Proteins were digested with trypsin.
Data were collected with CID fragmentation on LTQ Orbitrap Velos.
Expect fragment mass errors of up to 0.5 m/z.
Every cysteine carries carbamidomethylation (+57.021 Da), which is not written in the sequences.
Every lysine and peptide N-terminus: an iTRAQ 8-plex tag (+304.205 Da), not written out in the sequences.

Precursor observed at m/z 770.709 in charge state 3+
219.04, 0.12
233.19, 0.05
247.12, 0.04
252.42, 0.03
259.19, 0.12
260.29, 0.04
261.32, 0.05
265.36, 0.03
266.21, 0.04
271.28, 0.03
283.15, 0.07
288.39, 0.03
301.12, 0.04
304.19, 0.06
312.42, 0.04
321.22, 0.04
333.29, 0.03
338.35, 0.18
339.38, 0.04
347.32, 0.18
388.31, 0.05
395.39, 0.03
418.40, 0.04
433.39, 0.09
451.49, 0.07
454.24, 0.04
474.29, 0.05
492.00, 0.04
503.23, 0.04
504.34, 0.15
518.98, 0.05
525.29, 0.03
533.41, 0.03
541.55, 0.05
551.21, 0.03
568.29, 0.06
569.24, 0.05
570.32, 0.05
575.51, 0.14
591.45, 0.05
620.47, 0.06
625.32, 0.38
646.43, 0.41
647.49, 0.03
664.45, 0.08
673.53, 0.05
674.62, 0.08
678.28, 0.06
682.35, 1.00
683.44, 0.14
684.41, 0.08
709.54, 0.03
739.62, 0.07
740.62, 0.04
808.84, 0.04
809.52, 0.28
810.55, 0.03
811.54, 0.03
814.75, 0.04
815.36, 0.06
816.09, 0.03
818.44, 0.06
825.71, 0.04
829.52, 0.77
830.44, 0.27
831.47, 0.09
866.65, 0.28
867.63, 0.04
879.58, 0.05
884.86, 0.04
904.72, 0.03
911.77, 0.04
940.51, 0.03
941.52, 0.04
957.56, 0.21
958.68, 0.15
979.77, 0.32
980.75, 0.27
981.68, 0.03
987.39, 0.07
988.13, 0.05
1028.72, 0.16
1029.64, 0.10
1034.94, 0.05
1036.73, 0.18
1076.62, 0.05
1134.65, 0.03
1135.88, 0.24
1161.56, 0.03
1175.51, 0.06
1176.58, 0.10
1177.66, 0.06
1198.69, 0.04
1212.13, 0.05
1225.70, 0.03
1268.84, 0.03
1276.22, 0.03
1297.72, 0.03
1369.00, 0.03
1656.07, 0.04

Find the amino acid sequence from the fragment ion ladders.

Converting the precursor at m/z 770.709 (3+) to neutral mass gives 2309.105 Da.

The y-ion series, read from the C-terminus, with a start of 19.018 (water plus a proton):
y2 338.35: +319.33 = a mass that would fit R + Y
y 625.32: +286.97 = a mass that would fit M + R, or T + W
y 682.35: +57.03 = G
y 829.52: +147.17 = F
y 957.56: +128.04 = Q
y 1028.72: +71.16 = A
y 1175.51: +146.79 = a mass that would fit F, or M(+15.99)
Remaining mass between the last y ion and MH+: 1134.60 = a gap of unknown composition

b series, N-terminal end first, starting from the mass of a proton (1.007):
b1 433.39: +432.38 = Q with the terminal +304.21
b2 504.34: +70.95 = A
b3 575.51: +71.17 = A
b4 646.43: +70.92 = A
b5 809.52: +163.09 = Y
b6 866.65: +57.13 = G
b7 979.77: +113.12 = L/I
b8 1036.73: +56.96 = G
b9 1135.88: +99.15 = V

Reading, N- to C-terminus: QAAAYGLGV{146.79}AQFG{286.97}{319.33} (unresolved stretches are given as masses). Mass does not tell L from I, so L stands for either.

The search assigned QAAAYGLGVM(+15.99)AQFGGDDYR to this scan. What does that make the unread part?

146.79: M(+15.99), 147.035 by calculation
286.97: GDD, 287.075 by calculation
319.33: YR, 319.164 by calculation
Peptide mass: 2309.105 Da (calculated).

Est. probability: 0.99
Annotation: 338.35 = y2 | 625.32 = y5 | 682.35 = y6 | 829.52 = y7 | 957.56 = y8 | 1028.72 = y9 | 1175.51 = y10 | 433.39 = b1 | 504.34 = b2 | 575.51 = b3 | 646.43 = b4 | 809.52 = b5 | 866.65 = b6 | 979.77 = b7 | 1036.73 = b8 | 1135.88 = b9 | 664.45 = y6-18 | 811.54 = y7-18 | 940.51 = y8-17 | 647.49 = b4 isotope | 683.44 = y6 isotope | 810.55 = b5 isotope | 830.44 = y7 isotope | 867.63 = b6 isotope | 958.68 = y8 isotope | 1029.64 = y9 isotope